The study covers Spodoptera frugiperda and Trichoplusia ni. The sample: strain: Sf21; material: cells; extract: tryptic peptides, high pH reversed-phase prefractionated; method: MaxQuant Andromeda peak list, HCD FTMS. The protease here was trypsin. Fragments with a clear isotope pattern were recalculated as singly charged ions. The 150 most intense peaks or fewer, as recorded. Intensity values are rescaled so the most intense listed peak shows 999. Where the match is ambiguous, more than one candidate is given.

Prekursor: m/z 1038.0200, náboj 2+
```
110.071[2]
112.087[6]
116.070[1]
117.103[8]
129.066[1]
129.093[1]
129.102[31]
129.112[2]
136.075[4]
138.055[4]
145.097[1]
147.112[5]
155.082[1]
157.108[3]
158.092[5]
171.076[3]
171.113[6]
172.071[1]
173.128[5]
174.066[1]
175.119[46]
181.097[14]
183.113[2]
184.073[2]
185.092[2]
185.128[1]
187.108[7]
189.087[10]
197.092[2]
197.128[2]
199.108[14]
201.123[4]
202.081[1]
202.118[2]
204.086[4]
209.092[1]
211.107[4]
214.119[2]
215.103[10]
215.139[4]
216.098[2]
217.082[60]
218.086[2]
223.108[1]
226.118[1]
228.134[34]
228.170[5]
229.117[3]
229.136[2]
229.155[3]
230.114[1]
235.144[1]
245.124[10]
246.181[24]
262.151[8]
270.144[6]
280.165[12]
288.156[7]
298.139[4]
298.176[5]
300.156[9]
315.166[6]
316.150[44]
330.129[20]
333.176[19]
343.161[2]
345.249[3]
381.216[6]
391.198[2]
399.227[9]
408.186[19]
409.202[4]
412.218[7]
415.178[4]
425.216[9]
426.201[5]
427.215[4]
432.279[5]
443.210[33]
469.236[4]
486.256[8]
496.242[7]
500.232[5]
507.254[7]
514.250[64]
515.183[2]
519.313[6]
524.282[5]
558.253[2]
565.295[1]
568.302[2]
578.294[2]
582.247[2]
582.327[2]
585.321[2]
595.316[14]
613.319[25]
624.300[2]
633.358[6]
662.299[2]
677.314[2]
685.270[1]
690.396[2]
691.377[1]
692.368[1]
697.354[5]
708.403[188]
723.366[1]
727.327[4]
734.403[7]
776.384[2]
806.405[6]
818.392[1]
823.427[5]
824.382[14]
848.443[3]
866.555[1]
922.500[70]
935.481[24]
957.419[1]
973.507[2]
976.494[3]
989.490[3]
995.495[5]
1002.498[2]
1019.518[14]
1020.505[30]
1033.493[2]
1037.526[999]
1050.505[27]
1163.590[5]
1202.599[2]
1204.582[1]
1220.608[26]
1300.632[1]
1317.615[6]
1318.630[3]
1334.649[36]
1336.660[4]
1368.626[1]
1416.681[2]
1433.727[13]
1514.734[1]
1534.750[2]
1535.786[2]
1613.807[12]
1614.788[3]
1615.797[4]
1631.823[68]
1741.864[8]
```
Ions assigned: 246.181 [y_2], 345.249 [y_3], 432.279 [y_4], 519.313 [y_5], 633.358 [y_6], 734.403 [y_7], 848.443 [y_8], 935.481 [y_9], 1050.505 [y_10], 1163.590 [y_11], 1220.608 [y_12], 1334.649 [y_13], 1433.727 [y_14], 1631.823 [y_16], 217.082 [b_2], 316.150 [b_3], 228.170 [y_2-H2O], 229.155 [y_2-NH3], 1202.599 [y_12-H2O], 1613.807 [y_16-H2O], 1614.788 [y_16-NH3], 1741.864 [y_17-H2O], 298.139 [b_3-H2O], 426.201 [b_4-H2O], 624.300 [b_6-H2O], 723.366 [b_7-H2O], 189.087 [a_2], 288.156 [a_3], 280.165 [PTV-H2O internal], 298.176 [PTV internal], 315.166 [TVN internal], 343.161 [DVQ internal], 412.218 [PTVN internal], 469.236 [PTVNG internal], 582.327 [PTVNGI internal], 218.086 [b_2 isotope], 1615.797 [y_16-NH3 isotope]
Sequences that fit:
1. TDVQPTVNGIDSNTNSSVKV - almost certain, 99%
Molecular formula: C85H143N25O35 | Precursor error: +3.7 ppm | Intensity explained: 19% | Backbone bonds with an ion: 16 of 19 | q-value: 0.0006 | Protein: Cyclin-dependent kinases regulatory subunit (LOC118277798, A0A2H1VH89) | Taxon: Spodoptera frugiperda | Residues the ladder does not order: T1-D2, P5-T6, K19-V20